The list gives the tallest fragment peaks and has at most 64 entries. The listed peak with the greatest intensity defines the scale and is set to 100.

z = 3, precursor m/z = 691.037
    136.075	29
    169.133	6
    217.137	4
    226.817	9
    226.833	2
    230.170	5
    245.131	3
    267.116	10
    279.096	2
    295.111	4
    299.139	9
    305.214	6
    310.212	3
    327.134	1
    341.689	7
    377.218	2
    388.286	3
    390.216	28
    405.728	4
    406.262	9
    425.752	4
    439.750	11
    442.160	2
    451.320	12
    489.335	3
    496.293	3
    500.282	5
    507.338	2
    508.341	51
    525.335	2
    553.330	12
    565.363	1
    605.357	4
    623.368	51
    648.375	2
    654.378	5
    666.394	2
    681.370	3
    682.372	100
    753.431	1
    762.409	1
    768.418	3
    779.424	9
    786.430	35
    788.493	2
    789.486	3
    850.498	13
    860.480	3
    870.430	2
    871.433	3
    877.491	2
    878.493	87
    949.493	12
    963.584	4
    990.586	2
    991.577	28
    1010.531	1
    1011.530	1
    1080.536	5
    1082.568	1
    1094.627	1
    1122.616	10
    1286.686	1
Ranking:
1) [TMTpro]-TFEPVIMYYDGK[TMTpro] (prob. 99%)
Mods: a TMTpro tag on the N-terminus and a TMTpro tag on K12 | Calculated monoisotopic mass: 2070.0993 Da | Share of listed intensity explained: 81% | Cleavages seen: 11 of 11 | From protein: Poxvirus G6 (Bd3605, Q6MHE4) | Position in protein: 486-497 | Protein's organism: Bdellovibrio bacteriovorus | Observed mass: 2070.089 Da
Peak annotations: y1 +K[TMTpro] 451.320; y2 +G 508.341; y3 +D 623.368; y4 +Y 786.430; y5 +Y 949.493; y6 +M 1080.536; b1 +[TMTpro]-T 406.262; b2 +F 553.330; b3 +E 682.372; b4 +P 779.424; b5 +V 878.493; b6 +I 991.577; b7 +M 1122.616; y3-H2O 605.357; y4-H2O 768.418; b5-H2O 860.480; a2 525.335; a3 654.378; a5 850.498; a6 963.584; a7 1094.627; int(IM-CO) 217.137; int(IM) 245.131; int(MY-CO) 267.116; int(YD) 279.096; int(MY) 295.111; int(YY-CO) 299.139; int(PVI) 310.212; int(YY) 327.134; int(YYD) 442.160; imm(Y) 136.075; cleaved tag 305.214

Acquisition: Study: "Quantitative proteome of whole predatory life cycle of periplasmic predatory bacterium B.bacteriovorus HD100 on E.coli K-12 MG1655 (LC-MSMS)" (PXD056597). The material is from Bdellovibrio bacteriovorus HD100. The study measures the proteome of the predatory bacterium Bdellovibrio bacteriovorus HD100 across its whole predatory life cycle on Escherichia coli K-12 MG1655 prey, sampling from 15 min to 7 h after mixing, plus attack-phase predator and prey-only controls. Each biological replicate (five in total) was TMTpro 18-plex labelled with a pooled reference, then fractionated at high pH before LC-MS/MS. Sample conditions: strain: HD100 and K-12 MG1655; material: cell pellet; genotype: wild type; medium: Ca/HEPES buffer. Proteins were subjected to digestion with trypsin. Note that the instrument was Orbitrap Fusion Lumos.